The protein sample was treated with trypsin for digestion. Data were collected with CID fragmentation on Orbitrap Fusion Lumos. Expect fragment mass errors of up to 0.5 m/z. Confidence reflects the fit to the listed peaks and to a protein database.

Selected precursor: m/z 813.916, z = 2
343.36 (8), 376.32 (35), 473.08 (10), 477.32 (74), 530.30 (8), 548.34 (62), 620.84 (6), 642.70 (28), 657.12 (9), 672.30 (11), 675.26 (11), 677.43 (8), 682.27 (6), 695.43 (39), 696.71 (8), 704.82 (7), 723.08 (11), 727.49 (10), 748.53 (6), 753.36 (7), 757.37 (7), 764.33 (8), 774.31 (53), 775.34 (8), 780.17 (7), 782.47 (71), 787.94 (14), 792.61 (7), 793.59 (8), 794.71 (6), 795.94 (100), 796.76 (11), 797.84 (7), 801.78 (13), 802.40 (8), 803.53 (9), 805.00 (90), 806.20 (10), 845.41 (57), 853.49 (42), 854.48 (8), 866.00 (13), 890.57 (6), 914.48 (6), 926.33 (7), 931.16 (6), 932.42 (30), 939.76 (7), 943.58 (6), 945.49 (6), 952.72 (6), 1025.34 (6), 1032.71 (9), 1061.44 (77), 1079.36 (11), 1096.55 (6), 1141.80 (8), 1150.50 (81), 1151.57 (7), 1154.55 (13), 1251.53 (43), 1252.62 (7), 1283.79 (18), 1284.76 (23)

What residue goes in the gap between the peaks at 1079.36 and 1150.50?
Between the peaks lies a gap of 71.14, matching alanine (A), for which the residue mass is 71.04.

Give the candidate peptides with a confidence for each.
1. (+42.01)-MEGLSDVASFATK(+229.16): 99%

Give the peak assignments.
376.32 -> y1+ | 477.32 -> y2+ | 548.34 -> y3+ | 695.43 -> y4+ | 782.47 -> y5+ | 853.49 -> y6+ | 1154.55 -> y9+ | 727.49 -> y12++ | 473.08 -> b4+ | 675.26 -> b6+ | 774.31 -> b7+ | 845.41 -> b8+ | 932.42 -> b9+ | 1079.36 -> b10+ | 1150.50 -> b11+ | 1251.53 -> b12+ | 530.30 -> y3-H2O+ | 677.43 -> y4-H2O+ | 914.48 -> b9-H2O+ | 1061.44 -> b10-H2O+ | 805.00 -> parent-H2O++ | 775.34 -> b7+ iso1 | 854.48 -> y6+ iso1 | 1151.57 -> b11+ iso1 | 1252.62 -> b12+ iso1

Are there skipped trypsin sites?
The peptide contains none.

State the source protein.
StAR-related lipid transfer protein 4 (STARD4, Q96DR4), residues 1 to 13.

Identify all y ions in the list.
y1, y2, y3, y4, y5, y6, y9 and y12.

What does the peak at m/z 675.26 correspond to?
The signal at m/z 675.26 corresponds to b6+, namely the first 6 residues (MEGLSD), charge 1+.